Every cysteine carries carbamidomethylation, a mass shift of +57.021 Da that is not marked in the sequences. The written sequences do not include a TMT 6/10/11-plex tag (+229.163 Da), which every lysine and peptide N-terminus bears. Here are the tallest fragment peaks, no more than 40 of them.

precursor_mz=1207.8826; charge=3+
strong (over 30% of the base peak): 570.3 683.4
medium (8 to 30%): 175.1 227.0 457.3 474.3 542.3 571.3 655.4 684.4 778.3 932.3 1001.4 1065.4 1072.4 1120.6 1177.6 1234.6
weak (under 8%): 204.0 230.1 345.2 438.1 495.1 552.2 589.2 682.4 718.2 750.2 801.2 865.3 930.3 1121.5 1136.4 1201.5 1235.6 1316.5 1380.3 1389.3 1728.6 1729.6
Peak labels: none made
Call: not identified
Precursor neutral mass: 3620.626 Da

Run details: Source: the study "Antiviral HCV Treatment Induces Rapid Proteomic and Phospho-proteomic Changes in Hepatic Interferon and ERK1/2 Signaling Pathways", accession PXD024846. The biological source of the sample is Homo sapiens. Sample details: material: liver biopsy; clinical group: chronic hepatitis C virus infection; treatment: before and after direct-acting antiviral therapy mixed in TMT plex. Acquisition was done on Orbitrap Fusion. The fragment scans are low resolution (about ±0.5 m/z).